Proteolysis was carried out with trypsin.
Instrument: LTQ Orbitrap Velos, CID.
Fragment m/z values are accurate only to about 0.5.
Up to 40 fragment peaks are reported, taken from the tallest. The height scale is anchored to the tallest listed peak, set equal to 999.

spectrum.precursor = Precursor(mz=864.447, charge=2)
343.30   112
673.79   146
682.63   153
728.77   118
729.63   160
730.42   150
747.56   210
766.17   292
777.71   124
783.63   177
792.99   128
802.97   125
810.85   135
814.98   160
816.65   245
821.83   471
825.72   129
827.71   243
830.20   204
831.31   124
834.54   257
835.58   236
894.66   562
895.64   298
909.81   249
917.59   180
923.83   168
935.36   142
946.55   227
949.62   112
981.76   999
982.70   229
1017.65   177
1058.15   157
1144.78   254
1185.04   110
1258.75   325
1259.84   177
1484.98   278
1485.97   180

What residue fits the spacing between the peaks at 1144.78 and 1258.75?
The distance between the peaks is 113.97, which fits the residue mass of asparagine (N), 114.04.

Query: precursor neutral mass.
The expression (m/z − 1.00728) × 2 evaluates to 1726.879 Da.

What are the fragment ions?
* 682.63 = y6
* 894.66 = y8
* 981.76 = y9
* 1144.78 = y10
* 1258.75 = y11
* 814.98 = y15^2+
* 747.56 = b7
* 834.54 = b8
* 1484.98 = b14
* 729.63 = b7-18
* 816.65 = b8-18
* 343.30 = y3 or a4
* 895.64 = y8 isotope
* 982.70 = y9 isotope
* 1259.84 = y11 isotope
* 1485.97 = b14 isotope

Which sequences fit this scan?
{"VEAAVNYSPDPEIVPK": "very strong"}

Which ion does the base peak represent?
m/z 981.76 is assigned as y9, that is, the last 9 residues (SPDPEIVPK), charge 1+.

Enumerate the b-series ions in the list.
b7, b8 and b14.

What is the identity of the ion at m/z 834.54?
The signal at m/z 834.54 corresponds to b8, namely the first 8 residues (VEAAVNYS), charge 1+.